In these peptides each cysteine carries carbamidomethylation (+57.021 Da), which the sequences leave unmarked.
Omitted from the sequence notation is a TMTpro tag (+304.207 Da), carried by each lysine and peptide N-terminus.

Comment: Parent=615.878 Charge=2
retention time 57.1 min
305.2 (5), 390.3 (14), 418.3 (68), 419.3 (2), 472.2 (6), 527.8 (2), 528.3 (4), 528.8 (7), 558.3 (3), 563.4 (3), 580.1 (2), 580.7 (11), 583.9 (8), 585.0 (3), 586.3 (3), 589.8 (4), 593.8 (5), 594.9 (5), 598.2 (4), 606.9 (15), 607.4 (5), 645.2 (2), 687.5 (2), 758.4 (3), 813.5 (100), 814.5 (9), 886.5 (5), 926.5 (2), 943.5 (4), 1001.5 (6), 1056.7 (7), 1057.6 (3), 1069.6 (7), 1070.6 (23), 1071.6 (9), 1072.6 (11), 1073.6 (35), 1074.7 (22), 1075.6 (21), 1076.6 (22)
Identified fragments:
* 813.5 = y8
* 418.3 = b1 +L
* 586.3 = b3 +PA
* 687.5 = b4 +T
* 758.4 = b5 +A
* 886.5 = b6 +Q
* 943.5 = b7 +G
* 1056.7 = b8 +I
* 926.5 = b7-NH3
* 390.3 = a1
* 558.3 = a3
* 606.9 = precursor-H2O(2+)
* 419.3 = b1 isotope
* 814.5 = y8 isotope
* 1057.6 = b8 isotope
Assignment: LPATAQGIR - 99%
Theoretical neutral mass: 1229.7417 Da; Stretches of unproven order: P2-A3

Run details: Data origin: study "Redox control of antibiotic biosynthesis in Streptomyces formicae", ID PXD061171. Species: Streptomyces formicae. Recorded for this sample: material: whole-cell biomass; medium: SFM agar; time: 5 days growth. Digestion was done with trypsin. Setup: Orbitrap Eclipse, CID. Low-resolution MS/MS; allow 0.5 m/z on fragment masses.